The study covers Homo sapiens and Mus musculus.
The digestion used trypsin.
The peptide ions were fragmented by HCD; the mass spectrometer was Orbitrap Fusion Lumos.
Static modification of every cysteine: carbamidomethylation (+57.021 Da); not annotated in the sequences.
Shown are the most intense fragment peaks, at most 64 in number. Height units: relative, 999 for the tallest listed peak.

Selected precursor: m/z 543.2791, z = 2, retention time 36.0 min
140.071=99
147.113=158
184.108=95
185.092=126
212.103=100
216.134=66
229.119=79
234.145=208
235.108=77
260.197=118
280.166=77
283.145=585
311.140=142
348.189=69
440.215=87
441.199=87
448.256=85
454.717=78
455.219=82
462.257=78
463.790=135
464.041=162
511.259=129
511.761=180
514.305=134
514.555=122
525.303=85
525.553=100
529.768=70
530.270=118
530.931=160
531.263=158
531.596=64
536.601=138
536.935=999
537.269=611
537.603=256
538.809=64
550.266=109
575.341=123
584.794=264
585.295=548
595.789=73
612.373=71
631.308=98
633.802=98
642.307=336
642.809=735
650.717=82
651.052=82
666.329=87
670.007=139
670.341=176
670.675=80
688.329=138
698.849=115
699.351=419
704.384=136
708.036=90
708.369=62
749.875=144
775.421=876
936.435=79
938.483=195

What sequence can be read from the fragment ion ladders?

Precursor record: m/z 543.2791 | charge 2+ | neutral mass 1084.544 Da.

The y-ion series, read from the C-terminus, with a start of 19.018 (water plus a proton):
y1 147.113: +128.095 = K
y2 260.197: +113.084 = L/I
y4 462.257: +202.060 = possibly A + M, or D + S (order not shown)
y5 575.341: +113.084 = L/I
y6 704.384: +129.043 = E
y7 775.421: +71.037 = A
y8 938.483: +163.062 = Y
Remainder from the last y ion to MH+: 147.07 = F

Together the steps give FYAEL<202.060>LK, with each open stretch written as its mass. Read L as L or I.

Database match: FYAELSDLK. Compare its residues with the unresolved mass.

The gap of 202.060 is SD, calculated 202.059.
Whole peptide: calculated 1084.544 Da, measured 1084.544.

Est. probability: 99%
Ion assignments: [(147.113, "y1"), (260.197, "y2"), (283.145, "a2"), (311.140, "b2"), (462.257, "y4"), (575.341, "y5"), (704.384, "y6"), (775.421, "y7"), (938.483, "y8")]